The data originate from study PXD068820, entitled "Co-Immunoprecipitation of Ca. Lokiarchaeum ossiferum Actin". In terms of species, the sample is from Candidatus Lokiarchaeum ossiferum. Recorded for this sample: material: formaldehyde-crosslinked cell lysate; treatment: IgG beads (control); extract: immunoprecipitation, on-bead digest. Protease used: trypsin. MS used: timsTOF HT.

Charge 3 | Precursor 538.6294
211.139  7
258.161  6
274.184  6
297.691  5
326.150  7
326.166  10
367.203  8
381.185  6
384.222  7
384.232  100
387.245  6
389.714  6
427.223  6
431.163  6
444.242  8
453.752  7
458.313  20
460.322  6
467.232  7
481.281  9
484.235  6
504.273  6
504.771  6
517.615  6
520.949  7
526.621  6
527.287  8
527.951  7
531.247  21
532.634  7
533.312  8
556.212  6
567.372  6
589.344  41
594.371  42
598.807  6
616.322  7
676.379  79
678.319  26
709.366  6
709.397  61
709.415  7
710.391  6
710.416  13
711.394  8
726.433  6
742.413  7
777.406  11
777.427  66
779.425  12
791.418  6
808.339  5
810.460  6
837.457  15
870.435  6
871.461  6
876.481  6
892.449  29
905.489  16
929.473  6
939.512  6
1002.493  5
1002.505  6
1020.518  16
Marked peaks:
* 384.232 = b(3)
* 676.379 = y(6)
* 777.427 = y(7)
* 709.397 = b(6)
* 594.371 = b(5)
* 589.344 = y(5)
* 458.313 = y(4)
* 1020.518 = y(9)
* 905.489 = y(8)
* 837.457 = b(7)
* 481.281 = b(4)
* 444.242 = y(8)-18^2+
* 367.203 = b(3)-17
* 711.394 = b(13)-18^2+
* 532.634 = precursor-18^3+
* 1002.505 = y(9)-18
* 504.273 = b(9)-18^2+
* 504.771 = b(9)-18^2+ isotope
* 274.184 = y(2)
* 297.691 = b(5)^2+
Potential peptides:
1. RINPLDQTSMALVR | 0.99
Modified residues: none | Theoretical neutral mass: 1612.8719 Da | Precursor error: -3.4 ppm | Matched intensity: 60% | Bond coverage: 9 of 13 | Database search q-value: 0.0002 | Protein match: NAD(P)H-quinone oxidoreductase subunit I, chloroplastic (NEF87_001209, A0ABY6HR14) | Location: 130-143 | Protein's organism: Candidatus Lokiarchaeum | Order not fixed by the main ion series: R1-N3, A11-L12, V13-R14